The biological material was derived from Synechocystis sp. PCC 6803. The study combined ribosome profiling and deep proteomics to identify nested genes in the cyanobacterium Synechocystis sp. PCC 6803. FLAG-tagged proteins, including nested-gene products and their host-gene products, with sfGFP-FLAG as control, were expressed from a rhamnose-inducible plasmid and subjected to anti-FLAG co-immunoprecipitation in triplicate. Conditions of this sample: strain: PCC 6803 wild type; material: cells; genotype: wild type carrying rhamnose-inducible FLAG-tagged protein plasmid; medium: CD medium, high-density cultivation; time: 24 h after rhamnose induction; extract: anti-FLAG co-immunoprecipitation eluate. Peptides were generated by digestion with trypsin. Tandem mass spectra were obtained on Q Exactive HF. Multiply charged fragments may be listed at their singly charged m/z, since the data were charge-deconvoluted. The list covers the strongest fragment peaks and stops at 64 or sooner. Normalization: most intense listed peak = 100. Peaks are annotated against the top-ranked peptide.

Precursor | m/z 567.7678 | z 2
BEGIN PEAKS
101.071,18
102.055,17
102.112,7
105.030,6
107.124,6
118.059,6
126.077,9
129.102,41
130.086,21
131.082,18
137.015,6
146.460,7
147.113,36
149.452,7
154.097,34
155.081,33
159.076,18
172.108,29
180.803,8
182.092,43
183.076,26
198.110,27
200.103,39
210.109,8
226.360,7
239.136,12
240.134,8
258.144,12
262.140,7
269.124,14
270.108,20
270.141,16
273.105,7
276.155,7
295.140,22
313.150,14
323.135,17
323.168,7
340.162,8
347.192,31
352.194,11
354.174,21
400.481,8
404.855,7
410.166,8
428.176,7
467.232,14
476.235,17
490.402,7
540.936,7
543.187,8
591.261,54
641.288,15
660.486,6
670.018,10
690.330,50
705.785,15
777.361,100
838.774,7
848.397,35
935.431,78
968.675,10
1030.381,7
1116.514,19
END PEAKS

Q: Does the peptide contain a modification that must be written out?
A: No modifications to list.

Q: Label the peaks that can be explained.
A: 101.071 a1, 102.055 imm(E), 129.102 y1-H2O, 130.086 y1-NH3, 131.082 int AS-CO, 147.113 y1, 159.076 int AS, 172.108 a2, 182.092 b2-H2O, 183.076 b2-NH3, 200.103 b2, 258.144 y2-H2O, 269.124 b3-H2O, 270.108 b3-NH3, 276.155 y2, 340.162 b4-H2O, 347.192 y3, 428.176 b5-NH3, 476.235 y4, 591.261 y5, 641.288 b7-H2O, 690.330 y6, 777.361 y7, 848.397 y8, 935.431 y9

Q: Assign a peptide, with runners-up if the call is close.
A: QASASVDEAEK
Confidence: 99%
Not ruled out: -

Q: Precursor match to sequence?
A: The error is +0.9 ppm relative to the theoretical m/z of 567.7673.

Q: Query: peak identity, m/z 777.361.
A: m/z 777.361: y7, the last 7 residues (SVDEAEK), charge 1+.

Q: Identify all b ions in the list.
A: b2.